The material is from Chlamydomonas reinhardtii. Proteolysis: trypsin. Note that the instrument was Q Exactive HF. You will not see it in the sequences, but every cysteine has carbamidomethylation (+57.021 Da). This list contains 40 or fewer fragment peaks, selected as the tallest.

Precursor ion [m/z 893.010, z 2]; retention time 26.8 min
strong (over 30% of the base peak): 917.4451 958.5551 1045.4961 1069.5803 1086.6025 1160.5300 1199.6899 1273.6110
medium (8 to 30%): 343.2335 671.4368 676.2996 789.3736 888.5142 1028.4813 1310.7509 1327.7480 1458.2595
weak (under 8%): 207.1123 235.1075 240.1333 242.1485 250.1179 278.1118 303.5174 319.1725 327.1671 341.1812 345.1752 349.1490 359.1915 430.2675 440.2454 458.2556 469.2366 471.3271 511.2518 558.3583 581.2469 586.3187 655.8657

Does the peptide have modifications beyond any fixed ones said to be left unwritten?
The answer is no.

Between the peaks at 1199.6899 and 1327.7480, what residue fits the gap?
The separation is 128.0581, consistent with glutamine (Q) at residue mass 128.0586.

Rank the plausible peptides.
1. VTGSLQLQATDLSKPVK (confident)

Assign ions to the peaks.
1199.6899 y11; 1069.5803 y10-NH3; 958.5551 y9; 1086.6025 y10; 1310.7509 y12-NH3; 1327.7480 y12; 343.2335 y3; 671.4368 y6; 655.8657 y12-NH3²⁺; 558.3583 y5; 471.3271 y4; 327.1671 b4-H2O; 586.3187 b6; 359.1915 int(TGSL); 430.2675 a5; 440.2454 b5-H2O; 240.1333 b3-H2O; 458.2556 b5; 345.1752 b4; 242.1485 int(LQ)

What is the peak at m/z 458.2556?
The ion observed at m/z 458.2556 is b5. It represents the first 5 residues (VTGSL), charge 1+.